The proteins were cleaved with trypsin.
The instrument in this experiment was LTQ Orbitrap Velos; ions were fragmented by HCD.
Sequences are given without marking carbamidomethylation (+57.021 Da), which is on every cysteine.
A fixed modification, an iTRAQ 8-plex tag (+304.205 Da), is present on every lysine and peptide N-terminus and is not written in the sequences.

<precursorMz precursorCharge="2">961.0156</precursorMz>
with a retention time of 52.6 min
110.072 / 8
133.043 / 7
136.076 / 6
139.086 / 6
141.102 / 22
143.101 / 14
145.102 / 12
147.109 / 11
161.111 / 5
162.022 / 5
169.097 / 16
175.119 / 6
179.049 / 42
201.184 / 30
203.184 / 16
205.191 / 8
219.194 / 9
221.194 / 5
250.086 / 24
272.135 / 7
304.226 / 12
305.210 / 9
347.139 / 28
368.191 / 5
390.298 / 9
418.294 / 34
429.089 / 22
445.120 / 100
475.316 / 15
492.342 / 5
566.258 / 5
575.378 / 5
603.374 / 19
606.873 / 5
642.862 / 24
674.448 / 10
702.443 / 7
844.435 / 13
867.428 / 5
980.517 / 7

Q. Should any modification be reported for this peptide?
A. Yes. Modification(s): oxidation on M5.

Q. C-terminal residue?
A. Cysteine, i.e. C.

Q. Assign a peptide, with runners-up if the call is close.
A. LGQVM(+15.99)LDRDIIPAC - secure, 99%

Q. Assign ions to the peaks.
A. 179.049 y1, 250.086 y2, 347.139 y3, 844.435 y7, 418.294 b1, 475.316 b2, 603.374 b3, 702.443 b4, 390.298 a1, 575.378 a3, 674.448 a4, 133.043 immonium C(cam), 305.210 intact tag

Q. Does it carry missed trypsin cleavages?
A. 1 found, after R8.